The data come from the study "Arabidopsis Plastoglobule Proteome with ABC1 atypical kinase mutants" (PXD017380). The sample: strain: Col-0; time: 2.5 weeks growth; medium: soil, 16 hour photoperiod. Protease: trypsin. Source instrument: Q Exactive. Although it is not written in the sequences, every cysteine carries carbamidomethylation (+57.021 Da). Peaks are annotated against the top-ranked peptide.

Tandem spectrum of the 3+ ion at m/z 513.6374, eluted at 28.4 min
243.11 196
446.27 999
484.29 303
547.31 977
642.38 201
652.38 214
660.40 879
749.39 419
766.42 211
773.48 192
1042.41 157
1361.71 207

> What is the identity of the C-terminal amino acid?
That is lysine (K).

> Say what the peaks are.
{"446.27": "y4", "547.31": "y5", "660.40": "y6", "773.48": "y7", "243.11": "b2", "484.29": "b4", "652.38": "b6", "766.42": "b7", "642.38": "y6-H2O", "749.39": "b7-NH3"}

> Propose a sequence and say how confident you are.
#1 NQKLPANILTPTTK - 99%

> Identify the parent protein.
Phosphoribosylaminoimidazole-succinocarboxamide synthase, chloroplastic (PUR7, P38025), residues 226 to 239 (not unique: other genes encoding it, 1).